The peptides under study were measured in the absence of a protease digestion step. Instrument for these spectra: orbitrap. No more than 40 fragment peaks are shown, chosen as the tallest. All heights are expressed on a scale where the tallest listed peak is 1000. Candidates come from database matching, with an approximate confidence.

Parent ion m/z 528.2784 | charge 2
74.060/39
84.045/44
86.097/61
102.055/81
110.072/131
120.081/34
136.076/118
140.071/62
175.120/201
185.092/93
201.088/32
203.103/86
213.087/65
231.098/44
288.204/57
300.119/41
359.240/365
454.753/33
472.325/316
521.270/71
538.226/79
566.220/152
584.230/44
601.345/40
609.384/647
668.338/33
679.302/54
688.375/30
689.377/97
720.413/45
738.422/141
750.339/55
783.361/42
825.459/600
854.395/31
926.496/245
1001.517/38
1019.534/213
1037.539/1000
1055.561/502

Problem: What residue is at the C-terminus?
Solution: Arginine, symbol R.

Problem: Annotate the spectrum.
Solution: 175.12 (y1) | 288.20 (y2) | 359.24 (y3) | 472.33 (y4) | 609.38 (y5) | 738.42 (y6) | 825.46 (y7) | 231.10 (b2) | 584.23 (b5) | 720.41 (y6-H2O) | 454.75 (y8-H2O++) | 213.09 (b2-H2O) | 300.12 (b3-H2O) | 566.22 (b5-H2O) | 679.30 (b6-H2O) | 750.34 (b7-H2O) | 102.06 (a1) | 203.10 (a2) | 74.06 (T immonium) | 84.05 (E-H2O immonium) | 86.10 (L/I immonium) | 110.07 (H immonium)

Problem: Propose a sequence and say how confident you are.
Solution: {"ETSEHIAIR": "99%"}